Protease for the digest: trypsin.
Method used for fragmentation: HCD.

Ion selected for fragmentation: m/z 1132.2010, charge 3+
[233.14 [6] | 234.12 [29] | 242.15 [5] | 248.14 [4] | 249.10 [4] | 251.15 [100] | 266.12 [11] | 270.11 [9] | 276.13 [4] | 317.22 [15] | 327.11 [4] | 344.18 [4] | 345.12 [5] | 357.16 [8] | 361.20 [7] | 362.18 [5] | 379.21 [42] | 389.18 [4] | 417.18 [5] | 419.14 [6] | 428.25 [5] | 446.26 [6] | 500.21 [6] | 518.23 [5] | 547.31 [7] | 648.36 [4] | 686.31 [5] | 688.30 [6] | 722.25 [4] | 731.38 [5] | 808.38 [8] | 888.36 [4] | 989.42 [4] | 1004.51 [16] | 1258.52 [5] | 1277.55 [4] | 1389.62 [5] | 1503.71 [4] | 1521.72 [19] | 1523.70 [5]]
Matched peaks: {"b2-H2O": 233.14, "int(QF-CO)": 248.14, "b2": 251.15, "int(HQ)": 266.12, "int(PGD)": 270.11, "int(QF)": 276.13, "y3": 317.22, "int(PVC(+57.02))": 357.16, "b3-H2O": 361.20, "b3-NH3": 362.18, "b3": 379.21, "int(TWT)": 389.18, "int(PGDF)": 417.18, "y4-H2O": 428.25, "y4": 446.26, "int(PGDFT)": 518.23, "y5": 547.31, "y6": 648.36, "b5": 686.31, "int(PVC(+57.02)TTE)": 688.30, "y7": 808.38, "b7": 888.36, "b8": 989.42, "y9": 1004.51, "b10-H2O": 1258.52, "b11": 1389.62, "y14-H2O": 1503.71, "y14": 1521.72}
What it could be:
* LHQFC(+57.02)SDTWTILFSHPGDFTPVC(+57.02)TTELGK	0.90
PTMs: carbamidomethylation on C5 and carbamidomethylation on C23
Share of listed intensity explained: 80%
Bond coverage: 13 of 28
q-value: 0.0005
Neutral mass: 3393.581 Da